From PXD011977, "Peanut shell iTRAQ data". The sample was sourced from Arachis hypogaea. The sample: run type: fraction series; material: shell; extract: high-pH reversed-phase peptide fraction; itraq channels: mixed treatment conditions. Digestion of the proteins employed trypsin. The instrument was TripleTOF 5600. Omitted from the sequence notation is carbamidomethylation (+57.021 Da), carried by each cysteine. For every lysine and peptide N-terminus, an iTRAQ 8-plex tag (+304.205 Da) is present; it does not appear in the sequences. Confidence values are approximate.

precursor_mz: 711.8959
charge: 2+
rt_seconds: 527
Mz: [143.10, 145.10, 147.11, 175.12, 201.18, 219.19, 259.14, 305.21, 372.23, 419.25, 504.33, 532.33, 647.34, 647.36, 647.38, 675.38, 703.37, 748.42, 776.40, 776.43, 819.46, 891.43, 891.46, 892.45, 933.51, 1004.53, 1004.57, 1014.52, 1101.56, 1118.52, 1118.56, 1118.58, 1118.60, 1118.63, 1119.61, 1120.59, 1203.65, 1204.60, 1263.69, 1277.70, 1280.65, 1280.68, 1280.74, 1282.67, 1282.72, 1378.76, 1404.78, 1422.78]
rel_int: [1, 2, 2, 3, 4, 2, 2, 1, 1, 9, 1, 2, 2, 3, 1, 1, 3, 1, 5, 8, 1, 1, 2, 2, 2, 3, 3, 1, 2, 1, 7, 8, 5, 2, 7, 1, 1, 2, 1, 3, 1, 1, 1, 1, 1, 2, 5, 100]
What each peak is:
y1+ +R: 175.12
y6+: 675.38
y7+ +T: 776.43
y8+ +D: 891.46
y9+ +I: 1004.53
b1+ +N: 419.25
b2+ +I: 532.33
b3+ +D: 647.36
b4+ +T: 748.42
b5+ +A: 819.46
b6+ +N: 933.51
y2-NH3+: 259.14
y3-NH3+: 372.23
Possible sequences:
#1 NIDTANTLTR (prob. 99%)
Theoretical neutral mass: 1421.7781 Da | Mass error: -0.6 ppm | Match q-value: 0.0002